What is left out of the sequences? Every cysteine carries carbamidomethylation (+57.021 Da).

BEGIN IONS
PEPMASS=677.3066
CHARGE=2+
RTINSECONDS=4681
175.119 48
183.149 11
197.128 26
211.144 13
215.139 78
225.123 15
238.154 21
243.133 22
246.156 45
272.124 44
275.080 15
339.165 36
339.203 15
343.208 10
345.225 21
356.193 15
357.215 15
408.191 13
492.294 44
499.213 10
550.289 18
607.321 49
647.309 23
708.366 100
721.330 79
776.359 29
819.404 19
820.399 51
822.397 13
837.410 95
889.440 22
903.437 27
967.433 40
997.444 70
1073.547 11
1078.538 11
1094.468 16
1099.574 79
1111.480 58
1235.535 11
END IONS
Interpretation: ELNCETDFVAR, probability 0.99
Molecular formula: C56H88N16O21S | Share of listed intensity explained: 55% | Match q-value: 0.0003 | Organism: Aquifex aeolicus
Ion assignments: 175.119 is y1, 215.139 is a2, 225.123 is b2-18, 243.133 is b2, 246.156 is y2, 275.080 is int(NC), 339.165 is b3-18, 345.225 is y3, 492.294 is y4, 607.321 is y5, 708.366 is y6, 819.404 is y7-18, 837.410 is y7, 997.444 is y8, 1094.468 is y9-17, 1111.480 is y9

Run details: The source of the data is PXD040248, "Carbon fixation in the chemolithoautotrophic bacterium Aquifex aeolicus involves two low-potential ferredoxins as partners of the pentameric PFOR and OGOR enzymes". Sample source (organism): Aquifex aeolicus. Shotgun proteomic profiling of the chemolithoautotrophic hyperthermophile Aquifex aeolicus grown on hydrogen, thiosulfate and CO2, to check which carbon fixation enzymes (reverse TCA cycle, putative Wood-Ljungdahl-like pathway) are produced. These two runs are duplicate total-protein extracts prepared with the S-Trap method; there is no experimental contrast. The sample: strain: VF5; material: cells; medium: SME mineral medium with thiosulfate under H2/CO2; time: late exponential phase; extract: total protein extract (5% SDS), S-Trap digestion. Cleaved with trypsin. Setup: Q Exactive, HCD.